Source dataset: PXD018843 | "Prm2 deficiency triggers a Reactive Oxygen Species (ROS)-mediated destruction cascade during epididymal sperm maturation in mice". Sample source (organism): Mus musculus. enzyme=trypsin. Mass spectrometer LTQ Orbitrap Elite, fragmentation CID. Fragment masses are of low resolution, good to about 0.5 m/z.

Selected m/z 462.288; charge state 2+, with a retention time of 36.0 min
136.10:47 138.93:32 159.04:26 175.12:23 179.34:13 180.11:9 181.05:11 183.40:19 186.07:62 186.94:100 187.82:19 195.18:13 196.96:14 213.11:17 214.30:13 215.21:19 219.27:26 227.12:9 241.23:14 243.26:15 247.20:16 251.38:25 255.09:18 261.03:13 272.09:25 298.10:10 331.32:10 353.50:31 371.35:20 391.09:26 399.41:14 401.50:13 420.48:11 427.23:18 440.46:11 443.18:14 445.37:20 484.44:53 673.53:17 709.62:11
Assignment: TLPQIVPR
ID confidence: 95%
Also possible: none in contention
PTMs: none
Elemental formula: C42H74N12O11
Theoretical neutral mass: 922.5600 Da
Explained intensity: 30%
Bonds covered: 5 of 7
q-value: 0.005
Protein match: Sperm microtubule inner protein 6 (SPMIP6, Q2MH31)
Position in protein: 172-179
Assignments: 175.12: y1 | 186.94: a2 | 215.21: b2 | 272.09: y2 | 371.35: y3 | 440.46: b4 | 484.44: y4 | 709.62: y6